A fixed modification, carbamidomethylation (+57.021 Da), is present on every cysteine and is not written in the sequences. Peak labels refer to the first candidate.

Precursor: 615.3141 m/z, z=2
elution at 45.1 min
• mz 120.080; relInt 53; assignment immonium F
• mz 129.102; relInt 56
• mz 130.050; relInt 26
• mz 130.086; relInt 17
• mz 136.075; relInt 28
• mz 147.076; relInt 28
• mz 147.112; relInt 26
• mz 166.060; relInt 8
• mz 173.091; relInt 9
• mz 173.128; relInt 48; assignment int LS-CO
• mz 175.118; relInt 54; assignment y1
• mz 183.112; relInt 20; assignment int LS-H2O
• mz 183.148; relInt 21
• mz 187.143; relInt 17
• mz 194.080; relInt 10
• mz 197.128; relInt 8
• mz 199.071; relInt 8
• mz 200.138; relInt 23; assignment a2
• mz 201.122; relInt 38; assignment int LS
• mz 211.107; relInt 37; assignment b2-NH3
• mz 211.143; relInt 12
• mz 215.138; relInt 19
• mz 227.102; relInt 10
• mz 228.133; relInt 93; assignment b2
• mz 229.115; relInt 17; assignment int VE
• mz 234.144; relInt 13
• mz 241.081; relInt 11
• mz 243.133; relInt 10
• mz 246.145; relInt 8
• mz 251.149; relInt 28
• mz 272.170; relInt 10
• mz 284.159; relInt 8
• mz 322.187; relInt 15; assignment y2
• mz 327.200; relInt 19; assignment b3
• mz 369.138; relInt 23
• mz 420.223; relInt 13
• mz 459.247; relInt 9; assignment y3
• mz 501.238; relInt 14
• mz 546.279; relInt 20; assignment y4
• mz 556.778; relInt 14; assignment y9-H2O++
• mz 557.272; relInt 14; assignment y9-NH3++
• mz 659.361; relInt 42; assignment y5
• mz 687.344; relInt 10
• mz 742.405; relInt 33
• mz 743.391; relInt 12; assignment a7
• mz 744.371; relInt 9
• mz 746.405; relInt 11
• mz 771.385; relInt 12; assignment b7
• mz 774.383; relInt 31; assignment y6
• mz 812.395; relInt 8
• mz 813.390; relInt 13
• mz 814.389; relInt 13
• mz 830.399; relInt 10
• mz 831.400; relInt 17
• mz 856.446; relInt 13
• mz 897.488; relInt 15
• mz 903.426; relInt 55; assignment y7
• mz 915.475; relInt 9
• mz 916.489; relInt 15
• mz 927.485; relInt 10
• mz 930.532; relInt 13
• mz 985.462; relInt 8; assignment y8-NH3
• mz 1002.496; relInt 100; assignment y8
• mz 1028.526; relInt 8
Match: VQVEDLSHFR
Probability correct: 99%
PTMs: none; Matched intensity: 53%; Bond coverage: 8 of 9; Order not shown by the fragments: V1-Q2

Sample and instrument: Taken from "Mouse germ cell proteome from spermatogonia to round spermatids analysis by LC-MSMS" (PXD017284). Species of origin: Mus musculus. Sample details: material: male germ cells; fraction: fraction 1. Peptides were generated by digestion with trypsin. Instrument: Q Exactive HF, HCD.